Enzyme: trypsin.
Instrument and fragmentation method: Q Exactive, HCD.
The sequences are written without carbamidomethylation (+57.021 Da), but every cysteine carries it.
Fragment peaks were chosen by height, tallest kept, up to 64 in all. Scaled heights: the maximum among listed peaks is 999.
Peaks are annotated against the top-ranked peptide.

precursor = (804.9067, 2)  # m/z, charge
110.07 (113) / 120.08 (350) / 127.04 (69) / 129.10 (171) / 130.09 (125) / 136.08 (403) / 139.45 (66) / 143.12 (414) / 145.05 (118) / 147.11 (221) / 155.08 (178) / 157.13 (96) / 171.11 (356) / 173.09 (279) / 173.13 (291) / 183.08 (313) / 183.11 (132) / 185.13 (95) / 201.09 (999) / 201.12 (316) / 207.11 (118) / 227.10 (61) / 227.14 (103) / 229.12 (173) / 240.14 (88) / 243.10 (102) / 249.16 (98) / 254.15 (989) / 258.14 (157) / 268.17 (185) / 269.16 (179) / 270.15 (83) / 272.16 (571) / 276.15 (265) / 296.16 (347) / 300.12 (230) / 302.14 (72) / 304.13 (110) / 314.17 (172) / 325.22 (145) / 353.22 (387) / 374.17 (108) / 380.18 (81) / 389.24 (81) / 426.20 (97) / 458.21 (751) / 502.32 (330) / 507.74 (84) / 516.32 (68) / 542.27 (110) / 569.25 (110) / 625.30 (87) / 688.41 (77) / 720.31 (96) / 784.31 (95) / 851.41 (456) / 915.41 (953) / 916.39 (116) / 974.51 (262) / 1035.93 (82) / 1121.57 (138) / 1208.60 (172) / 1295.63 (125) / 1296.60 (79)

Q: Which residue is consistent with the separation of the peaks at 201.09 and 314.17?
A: The residue mass of leucine or isoleucine (L/I) is 113.08, which matches the gap of 113.08.

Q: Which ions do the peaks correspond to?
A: y1 +K (147.11), y2 +E (276.15), y3 +I (389.24), y4 +L (502.32), y6 +SV (688.41), y9 +GND (974.51), y10 +F (1121.57), y11 +S (1208.60), y12 +S (1295.63), b2 +EA (201.09), b3 +I (314.17), y1-H2O (129.10), y1-NH3 (130.09), y2-H2O (258.14), b2-H2O (183.08), b3-H2O (296.16), a2 (173.09), internal-AIS-H2O (254.15), internal-AIS (272.16), internal-DSV (302.14), imm F (120.08)

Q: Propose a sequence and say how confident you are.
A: EAISSFGNDSVLIEK (confidence 0.99)

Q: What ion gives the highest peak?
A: The ion b2 gives the peak at m/z 201.09; it corresponds to the first 2 residues (EA), charge 1+.

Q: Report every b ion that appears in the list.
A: b2 and b3.

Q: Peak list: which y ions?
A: y1, y2, y3, y4, y6, y9, y10, y11 and y12.